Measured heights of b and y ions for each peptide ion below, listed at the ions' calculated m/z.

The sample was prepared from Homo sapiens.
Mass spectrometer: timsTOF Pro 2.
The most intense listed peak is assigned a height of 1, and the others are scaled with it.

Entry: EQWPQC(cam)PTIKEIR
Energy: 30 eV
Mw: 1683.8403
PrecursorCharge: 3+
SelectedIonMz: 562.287
mzs: [258.108,288.203,417.246,428.766,444.188,508.781,541.241,545.341,572.811,621.337,658.425,714.377,759.472,856.525,1016.556,1144.614,1241.667]
intensities: [0.355,0.344,0.290,0.286,0.324,0.263,0.229,0.275,0.603,1.000,0.271,0.630,0.191,0.603,0.256,0.179,0.137]
ann: ["b2","y2","y3","y7^2","b3","y8^2","b4","y4","y9^2","y10^2","y5","y11^2","y6","y7","y8","y9","y10"]

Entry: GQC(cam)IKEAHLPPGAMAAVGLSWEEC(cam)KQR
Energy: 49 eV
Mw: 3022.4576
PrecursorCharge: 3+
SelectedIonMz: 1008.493
mzs: [303.178,561.753,646.806,680.346,716.340,720.346,731.859,745.866,767.378,781.384,787.377,816.903,849.388,866.437,896.927,924.436,951.490,993.980,995.006,1035.468,1037.520,1050.522,1119.051,1122.500,1134.572,1152.567,1154.570,1217.088,1292.605,1339.681,1391.674,1533.748,1561.761]
intensities: [0.676,0.791,0.648,0.689,0.223,0.453,0.709,0.432,0.642,0.331,0.743,0.521,0.615,1.000,0.507,0.615,0.385,0.406,0.669,0.487,0.074,0.473,0.500,0.493,0.344,0.284,0.392,0.344,0.149,0.324,0.344,0.196,0.155]
ann: ["y2","y8^2","y10^2","b13^2","b6","y5","y12^2","b14^2","y13^2","b15^2","b7","b16^2","y6","b17^2","y16^2","b8","b19^2","y18^2","b20^2","y7","b9","y19^2","y20^2","y8","b10","b22^2","y21^2","b23^2","y10","y24^2","y11","y13","b15"]

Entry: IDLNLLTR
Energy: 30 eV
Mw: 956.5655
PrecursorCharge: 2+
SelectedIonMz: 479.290
mzs: [276.167,342.202,389.251,456.245,502.335,569.329,616.378,682.413,729.462,844.489]
intensities: [0.478,0.215,0.429,0.302,0.449,0.439,1.000,0.181,0.415,0.785]
ann: ["y2","b3","y3","b4","y4","b5","y5","b6","y6","y7"]

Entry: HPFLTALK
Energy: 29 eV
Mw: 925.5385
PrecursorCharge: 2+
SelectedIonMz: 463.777
mzs: [235.119,260.197,331.234,382.187,432.282,495.271,545.366,596.319,667.356,692.434,780.440,789.487]
intensities: [0.465,0.326,0.438,0.422,0.845,0.283,0.625,0.251,0.508,0.781,0.535,1.000]
ann: ["b2","y2","y3","b3","y4","b4","y5","b5","b6","y6","b7","y7"]

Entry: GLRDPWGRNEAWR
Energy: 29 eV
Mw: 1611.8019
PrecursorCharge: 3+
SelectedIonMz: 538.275
mzs: [361.198,432.235,442.241,444.725,539.294,561.278,586.291,591.294,626.813,643.805,675.321]
intensities: [0.279,0.760,1.000,0.480,0.698,0.425,0.492,0.363,0.581,0.291,0.357]
ann: ["y2","y3","b4","y7^2","b5","y4","y9^2","b10^2","b11^2","y10^2","y5"]

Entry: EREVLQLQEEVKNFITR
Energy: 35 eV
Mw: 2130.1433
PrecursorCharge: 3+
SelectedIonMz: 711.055
mzs: [286.151,389.251,389.732,415.194,536.319,563.299,568.309,627.346,650.362,755.405,778.457,868.489,877.525,923.507,996.547,1006.568,1125.590,1135.611,1254.632,1263.669,1353.701]
intensities: [0.718,0.443,0.603,0.527,0.145,0.649,0.519,0.168,0.466,1.000,0.420,0.328,0.527,0.321,0.305,0.290,0.328,0.076,0.443,0.374,0.557]
ann: ["b2","y3","y6^2","b3","y4","b9^2","y9^2","b5","y5","b6","y6","b7","y7","y15^2","b8","y8","b9","y9","b10","y10","b11"]

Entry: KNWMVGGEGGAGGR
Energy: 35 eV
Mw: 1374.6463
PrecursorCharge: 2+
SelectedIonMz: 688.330
mzs: [243.145,417.220,429.224,659.333,660.306,716.355,717.327,816.396,947.436,1133.516,1247.559]
intensities: [0.942,1.000,0.835,0.835,0.505,0.592,0.311,0.379,0.699,0.447,0.252]
ann: ["b2","y5","b3","b5","y8","b6","y9","y10","y11","y12","y13"]

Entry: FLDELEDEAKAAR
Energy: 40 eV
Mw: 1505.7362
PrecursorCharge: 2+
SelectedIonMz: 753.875
mzs: [261.160,317.193,376.187,505.229,516.325,618.313,645.368,747.356,760.395,862.383,889.437,991.425,1002.521,1062.463,1131.564,1246.591,1261.595,1332.632,1359.675]
intensities: [0.323,0.413,0.485,0.749,0.754,0.377,0.461,0.473,1.000,0.599,0.383,0.359,0.407,0.293,0.383,0.437,0.287,0.251,0.054]
ann: ["b2","y3","b3","b4","y5","b5","y6","b6","y7","b7","y8","b8","y9","b9","y10","y11","b11","b12","y12"]

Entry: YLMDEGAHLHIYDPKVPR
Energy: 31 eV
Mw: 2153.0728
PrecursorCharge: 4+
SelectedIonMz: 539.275
mzs: [272.172,298.698,371.240,408.195,494.285,499.335,562.814,584.266,596.388,619.356,687.886,711.415,723.404,751.915,816.436,873.950,874.478,987.562,1030.466,1124.621,1237.705]
intensities: [0.535,1.000,0.528,0.472,0.507,0.729,0.556,0.944,0.826,0.569,0.465,0.556,0.674,0.549,0.500,0.340,0.514,0.347,0.194,0.493,0.417]
ann: ["y2","y5^2","y3","b3","y8^2","y4","y9^2","b10^2","y5","y10^2","y11^2","y6","y12^2","y13^2","y14^2","y15^2","y7","y8","b9","y9","y10"]

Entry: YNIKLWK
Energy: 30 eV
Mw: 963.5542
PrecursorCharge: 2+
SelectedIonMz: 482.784
mzs: [333.192,446.276,574.371,632.377,687.455,801.498,818.456]
intensities: [0.957,0.700,0.300,1.000,0.486,0.657,0.628]
ann: ["y2","y3","y4","b5","y5","y6","b6"]